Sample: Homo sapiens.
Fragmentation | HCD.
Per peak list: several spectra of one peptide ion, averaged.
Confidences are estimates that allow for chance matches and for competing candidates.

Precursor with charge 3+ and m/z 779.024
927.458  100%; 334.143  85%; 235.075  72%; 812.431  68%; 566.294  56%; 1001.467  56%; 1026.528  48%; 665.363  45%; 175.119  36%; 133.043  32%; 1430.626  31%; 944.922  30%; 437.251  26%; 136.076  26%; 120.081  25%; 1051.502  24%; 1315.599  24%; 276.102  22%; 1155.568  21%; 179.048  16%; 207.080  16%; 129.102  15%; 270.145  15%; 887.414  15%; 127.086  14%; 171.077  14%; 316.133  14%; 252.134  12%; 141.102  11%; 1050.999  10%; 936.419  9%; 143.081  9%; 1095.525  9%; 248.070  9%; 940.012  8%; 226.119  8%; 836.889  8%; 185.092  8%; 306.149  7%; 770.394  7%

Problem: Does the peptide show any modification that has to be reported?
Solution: Yes, this peptide carries oxidation on M1 and carbamidomethylation on C10.

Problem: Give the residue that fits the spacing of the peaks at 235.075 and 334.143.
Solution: With a residue mass of 99.068, valine (V) matches the gap of 99.068.

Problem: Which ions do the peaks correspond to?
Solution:
y7: 927.458
b3: 334.143
b2: 235.075
y6: 812.431
y4: 566.294
y16++: 1001.467
y8: 1026.528
y5: 665.363
y1: 175.119
immonium C(cam): 133.043
y11: 1430.626
y15++: 944.922
y3: 437.251
immonium Y: 136.076
immonium F: 120.081
y17++ isotope: 1051.502
y10: 1315.599
y9: 1155.568
a2: 207.080
b3-CH4SO: 270.145
y14++: 887.414
b2-CH4SO: 171.077
b3-H2O: 316.133
y17++: 1050.999
y15-NH3++: 936.419
y13++: 836.889
a3: 306.149

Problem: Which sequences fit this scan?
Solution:
- M[+15.9949]SVLDTNKDC[+57.0215]EVDFVEYVR (0.99)

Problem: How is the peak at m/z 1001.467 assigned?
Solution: Identity of m/z 1001.467: y16++ - the last 16 residues (LDTNKDCEVDFVEYVR), charge 2+.

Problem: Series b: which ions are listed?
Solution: b2 and b3.

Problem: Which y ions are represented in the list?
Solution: y1, y3, y4, y5, y6, y7, y8, y9, y10, y11, y13, y14, y15, y16 and y17.